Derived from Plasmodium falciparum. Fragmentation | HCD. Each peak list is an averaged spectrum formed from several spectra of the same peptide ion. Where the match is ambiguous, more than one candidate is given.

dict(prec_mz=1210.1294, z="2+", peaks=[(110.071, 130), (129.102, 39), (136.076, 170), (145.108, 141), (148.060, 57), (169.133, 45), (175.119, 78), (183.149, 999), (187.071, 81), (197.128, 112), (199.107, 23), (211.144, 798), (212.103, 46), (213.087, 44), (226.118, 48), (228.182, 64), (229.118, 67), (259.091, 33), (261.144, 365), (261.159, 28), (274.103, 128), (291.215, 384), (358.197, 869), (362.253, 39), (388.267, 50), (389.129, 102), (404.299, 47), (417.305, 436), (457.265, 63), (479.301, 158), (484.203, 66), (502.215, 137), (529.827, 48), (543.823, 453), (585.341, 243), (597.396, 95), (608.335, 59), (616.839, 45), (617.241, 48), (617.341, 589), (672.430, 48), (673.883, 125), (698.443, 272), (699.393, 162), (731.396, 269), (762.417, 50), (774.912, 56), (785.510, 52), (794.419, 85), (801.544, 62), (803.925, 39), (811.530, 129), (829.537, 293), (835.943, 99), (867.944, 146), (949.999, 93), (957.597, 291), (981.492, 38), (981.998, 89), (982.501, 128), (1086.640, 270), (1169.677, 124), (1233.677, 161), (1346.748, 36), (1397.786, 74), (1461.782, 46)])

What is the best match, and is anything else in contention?
#1 [+144.1021]-K[+144.1021]PTTIQEM[+15.9949]IDSGEIDVPLE [very high]

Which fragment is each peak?
145.108,whole tag
148.060,y1
261.144,y2
274.103,internal SGE
358.197,y3
389.129,internal DSGE
417.305,b1
457.265,y4
597.396,b3-H2O
673.883,b9++
698.443,b4-H2O
731.396,b10++
774.912,b11++
794.419,b12-H2O++
801.544,a5
811.530,b5-H2O
829.537,b5
867.944,b13++
957.597,b6
981.998,b15++
982.501,b15++ 13C
1086.640,b7
1169.677,b8-CH4SO
1233.677,b8
1346.748,b9
1397.786,b10-CH4SO
1461.782,b10

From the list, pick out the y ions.
y1, y2, y3 and y4.